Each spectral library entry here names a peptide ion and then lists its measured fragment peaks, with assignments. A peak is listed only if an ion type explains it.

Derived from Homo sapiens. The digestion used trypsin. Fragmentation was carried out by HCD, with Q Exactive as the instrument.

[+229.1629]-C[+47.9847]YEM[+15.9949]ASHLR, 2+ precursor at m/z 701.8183
158.092 Th, 40 (y1-NH3+); 175.119 Th, 588 (y1+); 230.170 Th, 786 (whole tag); 271.176 Th, 26 (y2-NH3+); 288.202 Th, 189 (y2+); 296.136 Th, 45 (int ASH); 381.164 Th, 1000 (b1+); 408.235 Th, 39 (y3-NH3+)
425.261 Th, 273 (y3+); 494.284 Th, 30 (y4-H2O+); 495.266 Th, 52 (y4-NH3+); 512.294 Th, 457 (y4+); 516.233 Th, 40 (a2+); 544.227 Th, 305 (b2+); 565.319 Th, 45 (y5-H2O+); 583.331 Th, 471 (y5+)
645.274 Th, 54 (a3+); 666.369 Th, 542 (y6-CH4SO+); 669.818 Th, 58 (precursor-CH4SO++); 673.269 Th, 339 (b3+); 730.367 Th, 57 (y6+); 756.307 Th, 163 (b4-CH4SO+); 795.410 Th, 376 (y7-CH4SO+); 820.305 Th, 50 (b4+)
859.410 Th, 61 (y7+); 958.474 Th, 640 (y8-CH4SO+); 1022.472 Th, 115 (y8+)
Est. probability: 0.90

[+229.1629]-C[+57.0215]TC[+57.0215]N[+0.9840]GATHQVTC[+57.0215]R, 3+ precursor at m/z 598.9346
133.043 Th, 127 (imm(C(cam))); 158.092 Th, 186 (y1-NH3+); 175.119 Th, 808 (y1+); 200.140 Th, 127 (int QV-CO); 228.135 Th, 107 (int QV); 230.170 Th, 562 (whole tag); 239.114 Th, 159 (int TH); 262.085 Th, 137 (int TC[+57.0215])
266.124 Th, 137 (int HQ); 318.122 Th, 156 (y2-NH3+); 390.199 Th, 482 (b1+); 400.695 Th, 265 (y6++); 419.171 Th, 172 (y3-NH3+); 436.196 Th, 634 (y3+); 491.249 Th, 192 (b2+); 535.265 Th, 972 (y4+)
630.761 Th, 146 (b9++); 646.299 Th, 195 (y5-NH3+); 663.325 Th, 1000 (y5+); 766.310 Th, 778 (b4+); 800.384 Th, 219 (y6+); 823.329 Th, 940 (b5+); 866.376 Th, 381 (a6+); 894.362 Th, 632 (b6+)
977.402 Th, 212 (b7-H2O+); 995.415 Th, 518 (b7+)
Est. probability: 0.99

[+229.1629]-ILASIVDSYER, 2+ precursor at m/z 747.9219
136.076 Th, 213 (imm(Y)); 158.092 Th, 66 (y1-NH3+); 159.077 Th, 12 (int AS); 173.129 Th, 16 (int SI-CO); 175.119 Th, 429 (y1+); 183.113 Th, 51 (int SI-H2O); 185.128 Th, 15 (int LA); 201.124 Th, 44 (int SI)
215.102 Th, 18 (int VD); 223.108 Th, 63 (int SY-CO); 230.170 Th, 1000 (whole tag); 251.102 Th, 24 (int SY); 254.150 Th, 44 (int LAS-H2O); 265.118 Th, 20 (int YE-CO); 272.160 Th, 40 (int LAS); 287.135 Th, 70 (y2-NH3+)
293.113 Th, 21 (int YE); 304.162 Th, 44 (y2+); 315.260 Th, 349 (a1+); 343.254 Th, 531 (b1+); 428.344 Th, 43 (a2+); 450.198 Th, 49 (y3-NH3+); 456.339 Th, 289 (b2+); 467.225 Th, 26 (y3+)
499.380 Th, 18 (a3+); 527.376 Th, 246 (b3+); 536.246 Th, 48 (y4-H2O+); 537.232 Th, 26 (y4-NH3+); 554.257 Th, 906 (y4+); 586.413 Th, 41 (a4+); 596.398 Th, 68 (b4-H2O+); 614.408 Th, 357 (b4+)
652.259 Th, 15 (y5-NH3+); 669.284 Th, 66 (y5+); 699.495 Th, 61 (a5+); 709.486 Th, 80 (b5-H2O+); 727.493 Th, 202 (b5+); 738.919 Th, 20 (precursor-H2O++); 768.352 Th, 57 (y6+); 826.561 Th, 75 (b6+)
881.443 Th, 15 (y7+); 941.588 Th, 224 (b7+); 968.468 Th, 106 (y8+); 1010.609 Th, 58 (b8-H2O+); 1028.619 Th, 63 (b8+); 1039.508 Th, 173 (y9+); 1134.577 Th, 26 (y10-H2O+); 1152.589 Th, 364 (y10+)
Est. probability: 0.99

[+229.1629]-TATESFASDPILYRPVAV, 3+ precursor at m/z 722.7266
120.081 Th, 1000 (imm(F)); 136.076 Th, 49 (imm(Y)); 169.134 Th, 118 (int PV-CO); 183.149 Th, 494 (int PI-CO); 185.092 Th, 33 (int DP-CO); 189.124 Th, 64 (y2+); 191.118 Th, 49 (int FA-CO); 197.129 Th, 125 (int PV)
199.181 Th, 30 (int IL-CO); 207.113 Th, 86 (int SF-CO); 211.144 Th, 270 (int PI); 213.087 Th, 31 (int DP); 219.113 Th, 38 (int FA); 227.175 Th, 19 (int IL); 230.170 Th, 135 (whole tag); 235.107 Th, 42 (int SF)
249.160 Th, 42 (int LY-CO); 268.166 Th, 70 (int PVA); 277.155 Th, 43 (int LY); 288.135 Th, 35 (int SFA-H2O); 300.119 Th, 50 (int SDP); 303.223 Th, 49 (a1+); 306.145 Th, 19 (int SFA); 320.172 Th, 94 (int YR)
324.229 Th, 123 (int PIL); 326.171 Th, 35 (int DPI); 331.218 Th, 147 (b1+); 374.261 Th, 36 (a2+); 385.244 Th, 112 (y4+); 402.255 Th, 228 (b2+); 433.255 Th, 129 (int LYR); 475.308 Th, 39 (a3+)
485.292 Th, 93 (b3-H2O+); 487.294 Th, 17 (int PILY); 503.303 Th, 281 (b3+); 524.316 Th, 63 (y5-NH3+); 541.346 Th, 149 (y5+); 546.342 Th, 33 (int ILYR); 604.349 Th, 108 (a4+); 614.336 Th, 45 (b4-H2O+)
632.346 Th, 623 (b4+); 643.392 Th, 144 (int PILYR); 691.383 Th, 105 (a5+); 701.367 Th, 729 (b5-H2O+); 704.409 Th, 404 (y6+); 719.377 Th, 953 (b5+); 817.493 Th, 699 (y7+); 838.452 Th, 169 (a6+)
848.436 Th, 112 (b6-H2O+); 866.446 Th, 342 (b6+); 930.577 Th, 218 (y8+); 937.484 Th, 154 (b7+); 1006.507 Th, 76 (b8-H2O+); 1024.519 Th, 76 (b8+); 1027.630 Th, 913 (y9+); 1121.532 Th, 61 (b9-H2O+)
1139.542 Th, 417 (b9+); 1142.661 Th, 39 (y10+); 1229.691 Th, 40 (y11+); 1230.690 Th, 48 (y11+ iso1)
Est. probability: 0.99

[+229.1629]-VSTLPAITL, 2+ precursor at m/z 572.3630
132.102 Th, 79 (y1+); 141.102 Th, 54 (int PA-CO); 169.097 Th, 159 (int PA); 215.139 Th, 127 (y2-H2O+); 230.170 Th, 121 (whole tag); 233.149 Th, 288 (y2+); 282.180 Th, 41 (int LPA); 301.243 Th, 55 (a1+)
328.223 Th, 18 (y3-H2O+); 329.238 Th, 133 (b1+); 383.228 Th, 19 (int TLPA); 416.270 Th, 140 (b2+); 489.323 Th, 81 (a3+); 499.308 Th, 124 (b3-H2O+); 517.318 Th, 535 (b3+); 602.407 Th, 156 (a4+)
612.392 Th, 158 (b4-H2O+); 630.402 Th, 1000 (b4+); 709.444 Th, 10 (b5-H2O+); 727.455 Th, 157 (b5+); 770.497 Th, 148 (a6+); 798.492 Th, 571 (b6+); 883.585 Th, 35 (a7+); 911.576 Th, 37 (b7+)
Est. probability: 0.99

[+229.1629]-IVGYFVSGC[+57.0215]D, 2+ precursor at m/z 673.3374
120.081 Th, 336 (imm(F)); 133.043 Th, 315 (imm(C(cam))); 136.076 Th, 107 (imm(Y)); 230.170 Th, 1000 (whole tag); 276.065 Th, 87 (y2-H2O+); 294.076 Th, 285 (y2+); 315.260 Th, 171 (a1+); 343.254 Th, 328 (b1+)
351.097 Th, 40 (y3+); 442.323 Th, 199 (b2+); 499.345 Th, 403 (b3+); 634.413 Th, 299 (a4+); 662.408 Th, 821 (b4+); 781.482 Th, 208 (a5+); 809.477 Th, 650 (b5+); 880.548 Th, 42 (a6+)
908.544 Th, 126 (b6+); 995.581 Th, 51 (b7+)
Est. probability: 0.99